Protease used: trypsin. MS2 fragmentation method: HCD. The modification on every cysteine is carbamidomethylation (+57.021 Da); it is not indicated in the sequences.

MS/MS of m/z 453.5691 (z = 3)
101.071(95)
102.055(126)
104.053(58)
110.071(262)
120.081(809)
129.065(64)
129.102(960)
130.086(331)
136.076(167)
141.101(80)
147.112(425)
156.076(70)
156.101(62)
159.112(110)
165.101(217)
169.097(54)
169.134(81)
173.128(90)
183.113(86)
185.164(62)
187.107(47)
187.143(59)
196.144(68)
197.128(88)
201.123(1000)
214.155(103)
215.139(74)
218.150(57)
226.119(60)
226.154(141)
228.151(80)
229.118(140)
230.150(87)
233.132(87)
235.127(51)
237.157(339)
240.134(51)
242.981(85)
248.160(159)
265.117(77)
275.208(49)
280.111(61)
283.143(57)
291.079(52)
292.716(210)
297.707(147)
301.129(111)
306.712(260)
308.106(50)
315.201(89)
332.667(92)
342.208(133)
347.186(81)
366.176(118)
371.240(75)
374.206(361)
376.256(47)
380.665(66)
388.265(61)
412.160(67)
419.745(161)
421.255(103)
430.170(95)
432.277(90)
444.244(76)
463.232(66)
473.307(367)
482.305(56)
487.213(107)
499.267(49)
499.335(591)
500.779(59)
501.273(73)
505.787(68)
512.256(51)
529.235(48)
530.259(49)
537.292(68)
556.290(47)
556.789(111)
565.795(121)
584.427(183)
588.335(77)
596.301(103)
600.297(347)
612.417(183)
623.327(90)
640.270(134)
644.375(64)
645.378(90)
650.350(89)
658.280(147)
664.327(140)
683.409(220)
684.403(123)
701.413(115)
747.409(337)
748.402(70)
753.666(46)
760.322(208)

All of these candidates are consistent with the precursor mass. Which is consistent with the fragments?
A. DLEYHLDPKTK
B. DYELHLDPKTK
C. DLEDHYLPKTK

Option A, DLEYHLDPKTK. b and y ions that find a matching peak: 12 for A, 9 for B and 8 for C.

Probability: 0.99
Marked peaks:
  147.112 y1
  248.160 y2
  376.256 y3
  473.307 y4
  237.157 y4++
  588.335 y5
  701.413 y6
  419.745 y7++
  501.273 y8++
  565.795 y9++
  229.118 b2
  658.280 b5
  129.102 y1-H2O
  130.086 y1-NH3
  230.150 y2-H2O
  228.151 y4-H2O++
  683.409 y6-H2O
  342.208 y6-H2O++
  556.789 y9-H2O++
  640.270 b5-H2O
  201.123 a2
  366.176 int. HLD
  412.160 int. EYH-H2O
  430.170 int. EYH
  463.232 int. HLDP
  102.055 immonium E
  110.071 immonium H
  136.076 immonium Y